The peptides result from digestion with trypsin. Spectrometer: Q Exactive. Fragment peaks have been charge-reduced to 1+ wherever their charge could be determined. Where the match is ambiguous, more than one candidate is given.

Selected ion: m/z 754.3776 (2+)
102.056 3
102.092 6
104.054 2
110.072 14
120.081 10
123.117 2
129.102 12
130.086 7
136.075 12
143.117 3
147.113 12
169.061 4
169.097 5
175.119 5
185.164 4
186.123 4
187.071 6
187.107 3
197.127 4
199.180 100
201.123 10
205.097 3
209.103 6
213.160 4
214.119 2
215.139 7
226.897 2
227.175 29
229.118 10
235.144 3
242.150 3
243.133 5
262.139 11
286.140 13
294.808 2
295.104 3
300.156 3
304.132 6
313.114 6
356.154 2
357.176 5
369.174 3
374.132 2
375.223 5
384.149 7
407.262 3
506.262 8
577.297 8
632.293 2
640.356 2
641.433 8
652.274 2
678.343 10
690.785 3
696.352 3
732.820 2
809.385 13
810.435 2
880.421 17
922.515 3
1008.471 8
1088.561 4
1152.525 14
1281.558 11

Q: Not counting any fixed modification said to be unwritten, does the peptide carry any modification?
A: Negative.

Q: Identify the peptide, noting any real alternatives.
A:
* LIEGSGAAMTAMLDK | confident

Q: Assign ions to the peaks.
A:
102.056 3 Imm-E
102.092 6 ?
104.054 2 Imm-M
110.072 14 ?
120.081 10 ?
123.117 2 ?
129.102 12 y(1)-H2O
130.086 7 y(1)-NH3
136.075 12 ?
143.117 3 ?
147.113 12 y(1)
169.061 4 internal EG-H2O
169.097 5 ?
175.119 5 ?
185.164 4 ?
186.123 4 ?
187.071 6 internal EG
187.107 3 ?
197.127 4 ?
199.180 100 a(2)
201.123 10 internal LD-CO
205.097 3 ?
209.103 6 ?
213.160 4 ?
214.119 2 ?
215.139 7 internal IE-CO
226.897 2 ?
227.175 29 b(2)
229.118 10 internal LD
235.144 3 ?
242.150 3 ?
243.133 5 internal IE
262.139 11 y(2)
286.140 13 ?
294.808 2 ?
295.104 3 ?
300.156 3 internal IEG
304.132 6 internal AMT
313.114 6 ?
356.154 2 ?
357.176 5 ?
369.174 3 ?
374.132 2 ?
375.223 5 y(3)
384.149 7 ?
407.262 3 ?
506.262 8 y(4)
577.297 8 y(5)
632.293 2 y(13)-H2O++
640.356 2 ?
641.433 8 ?
652.274 2 ?
678.343 10 y(6)
690.785 3 ?
696.352 3 ?
732.820 2 ?
809.385 13 y(7)
810.435 2 ?
880.421 17 y(8)
922.515 3 ?
1008.471 8 y(10)
1088.561 4 ?
1152.525 14 y(12)
1281.558 11 y(13)

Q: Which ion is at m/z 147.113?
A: The m/z 147.113 peak is y(1), meaning the last residue (K), charge 1+.

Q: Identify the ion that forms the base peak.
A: That's a(2) at m/z 199.180, in other words the first 2 residues (LI), charge 1+, minus CO.

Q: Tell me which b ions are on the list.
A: b2.